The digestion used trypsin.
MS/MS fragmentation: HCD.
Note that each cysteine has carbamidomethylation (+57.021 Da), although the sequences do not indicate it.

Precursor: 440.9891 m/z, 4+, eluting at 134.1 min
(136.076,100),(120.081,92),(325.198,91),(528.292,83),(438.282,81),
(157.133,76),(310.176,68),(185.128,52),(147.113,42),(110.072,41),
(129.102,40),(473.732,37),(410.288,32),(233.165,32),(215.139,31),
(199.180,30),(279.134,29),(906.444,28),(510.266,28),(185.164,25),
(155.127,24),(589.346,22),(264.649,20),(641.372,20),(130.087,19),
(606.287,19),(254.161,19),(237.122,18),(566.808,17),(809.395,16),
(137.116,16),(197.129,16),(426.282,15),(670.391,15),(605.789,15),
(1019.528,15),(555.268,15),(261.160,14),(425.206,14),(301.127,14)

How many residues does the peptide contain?
Length: 15 residues.

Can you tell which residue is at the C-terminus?
K = lysine.

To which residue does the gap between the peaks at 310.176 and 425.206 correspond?
The peaks are 115.030 apart, matching asparagine (N) with deamidation with residue mass 115.027.

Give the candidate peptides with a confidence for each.
RPAILTYHDVGLN(+0.98)YK
Conf.: secure, 99%
Competing matches: none

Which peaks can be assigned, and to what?
110.072 Imm-H; 129.102 y1-H2O; 130.087 y1-NH3; 136.076 Imm-Y; 147.113 y1; 157.133 internal-AI-CO; 185.128 internal-AI; 197.129 internal-LT-H2O; 215.139 internal-LT; 254.161 b2; 301.127 internal-YH; 310.176 y2; 325.198 b3; 410.288 a4; 425.206 y3; 438.282 b4; 473.732 y8(2+); 555.268 y9(2+); 605.789 y10(2+); 606.287 y10(2+) M+1; 809.395 y7

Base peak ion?
What appears at m/z 136.076 is Imm-Y, namely the immonium ion of tyrosine.

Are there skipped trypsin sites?
Missed sites: 0.

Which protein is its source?
Protein NDRG2 (NDRG2, Q9UN36), residues 62 to 76.

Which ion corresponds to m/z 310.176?
m/z 310.176 is y2: the last 2 residues (YK), charge 1+.